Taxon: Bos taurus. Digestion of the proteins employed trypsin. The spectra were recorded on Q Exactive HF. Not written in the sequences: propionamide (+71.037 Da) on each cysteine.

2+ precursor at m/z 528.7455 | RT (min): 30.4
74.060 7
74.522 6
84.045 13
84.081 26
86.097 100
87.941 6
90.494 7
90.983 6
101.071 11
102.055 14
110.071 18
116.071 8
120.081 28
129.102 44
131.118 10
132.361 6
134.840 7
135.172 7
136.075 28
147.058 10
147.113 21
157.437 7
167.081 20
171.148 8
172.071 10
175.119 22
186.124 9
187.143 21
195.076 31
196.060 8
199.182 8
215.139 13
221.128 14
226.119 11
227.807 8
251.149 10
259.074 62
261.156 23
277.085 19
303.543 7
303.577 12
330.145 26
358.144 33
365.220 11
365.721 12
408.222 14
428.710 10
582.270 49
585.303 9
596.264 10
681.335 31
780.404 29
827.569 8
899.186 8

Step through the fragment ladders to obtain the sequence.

The precursor has m/z 528.7455 and charge 2+, which gives a neutral mass of 1055.476 Da.

y series, C-terminal end first, starting from the mass of water plus a proton (19.018):
y1 147.113: +128.095 = K
y2 261.156: +114.043 = N
y3 408.222: +147.066 = F
y4 582.270: +174.048 = C(+71.04)
y5 681.335: +99.065 = V
y6 780.404: +99.069 = V
From: last y ion; to: whole peptide (MH+); difference: 276.08 = a gap consistent with E + M(+15.99)

Together the steps give {276.08}VVCFNK, with each open stretch written as its mass.

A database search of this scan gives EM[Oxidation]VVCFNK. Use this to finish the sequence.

- EM[Oxidation]: calculated 276.078, observed 276.08
The peptide's calculated mass is 1055.478 Da.

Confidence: confident
Identified fragments: 84.045: E-H2O immonium, 84.081: K-NH3 immonium, 102.055: a1, 120.081: F immonium, 129.102: y1-H2O, 147.113: y1, 259.074: b2-H2O, 261.156: y2, 277.085: b2, 358.144: b3-H2O, 408.222: y3, 582.270: y4, 681.335: y5, 780.404: y6